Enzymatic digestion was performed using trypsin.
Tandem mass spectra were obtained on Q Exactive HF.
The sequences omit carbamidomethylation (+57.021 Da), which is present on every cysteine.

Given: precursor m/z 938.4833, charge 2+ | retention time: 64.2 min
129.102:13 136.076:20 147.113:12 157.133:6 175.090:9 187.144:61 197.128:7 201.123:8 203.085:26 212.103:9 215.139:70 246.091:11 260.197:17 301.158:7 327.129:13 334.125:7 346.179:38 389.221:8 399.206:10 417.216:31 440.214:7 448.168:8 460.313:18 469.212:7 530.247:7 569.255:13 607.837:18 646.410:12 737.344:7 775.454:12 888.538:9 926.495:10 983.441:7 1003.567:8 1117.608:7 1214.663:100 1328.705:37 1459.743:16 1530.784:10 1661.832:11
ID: TIMAMNPNDIESVTVLK (confidence 99%)
Formula: C80H138N20O27S2; Precursor error: +2.1 ppm; Explained intensity: 91%; Cleavages seen: 13 of 16; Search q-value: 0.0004; Order taken from the database: T1-I2, S12-V13, T14-V15
Ion assignments:
mz,ion
1214.66,y11
215.14,b2
187.14,a2
346.18,b3
1328.71,y12
417.22,b4
203.09,internal-MA
460.31,y4
607.84,y11^2
260.20,y2
1459.74,y13
129.10,y1-18
569.26,internal-PNDIE
327.13,internal-PND
775.45,y7
646.41,y6
147.11,y1
1661.83,y15
246.09,internal-MN
1530.78,y14
399.21,b4-18
888.54,y8
175.09,internal-MA-28
212.10,internal-NP
201.12,internal-VT
1003.57,y9
389.22,a4
448.17,internal-MAMN
197.13,b2-18
334.13,internal-MAM
440.21,internal-PNDI
1117.61,y10
530.25,b5-18